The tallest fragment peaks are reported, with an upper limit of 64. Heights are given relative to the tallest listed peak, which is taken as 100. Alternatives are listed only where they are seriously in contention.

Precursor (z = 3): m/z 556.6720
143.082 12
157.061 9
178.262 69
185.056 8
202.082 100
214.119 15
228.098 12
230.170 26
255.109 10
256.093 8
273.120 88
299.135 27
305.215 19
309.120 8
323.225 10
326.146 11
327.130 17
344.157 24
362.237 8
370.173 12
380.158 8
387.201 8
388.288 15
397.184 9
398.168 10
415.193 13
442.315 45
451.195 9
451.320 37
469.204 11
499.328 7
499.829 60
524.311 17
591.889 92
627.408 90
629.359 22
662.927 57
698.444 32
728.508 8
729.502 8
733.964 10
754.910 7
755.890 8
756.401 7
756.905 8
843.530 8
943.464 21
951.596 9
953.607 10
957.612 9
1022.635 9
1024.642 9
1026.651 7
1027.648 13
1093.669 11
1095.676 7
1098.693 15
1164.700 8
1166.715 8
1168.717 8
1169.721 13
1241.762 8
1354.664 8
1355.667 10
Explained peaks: 451.32 y1 +K(tmtpro), 442.32 y2++ +K(tmtpro), 499.83 y3++ +D, 591.89 y5++ +AL, 627.41 y6++ +A, 662.93 y7++ +A, 698.44 y8++ +A, 733.96 y9++ +A, 202.08 b2 +SN, 273.12 b3 +A, 344.16 b4 +A, 415.19 b5 +A, 185.06 b2-NH3, 255.11 b3-H2O, 256.09 b3-NH3, 326.15 b4-H2O, 327.13 b4-NH3, 397.18 b5-H2O, 398.17 b5-NH3, 469.20 b6-NH3, 387.20 a5, 143.08 int. AA, 214.12 int. AAA, 305.22 whole tag
Peptide matches:
1. SNAAAAALDK(tmtpro)K(tmtpro) (very strong, 99%)
Calculated monoisotopic mass: 1666.9863 Da
Precursor mass error: +4.7 ppm
Explained intensity: 61%
Bond coverage: 8 of 10
Order not fixed by the main ion series: S1-N2, A7-L8

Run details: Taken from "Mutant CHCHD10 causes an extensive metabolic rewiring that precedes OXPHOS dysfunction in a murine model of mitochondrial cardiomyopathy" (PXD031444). Sample species: Mus musculus. Recorded for this sample: material: heart. Proteins were cut into peptides with trypsin. These are HCD spectra acquired on Orbitrap Fusion Lumos.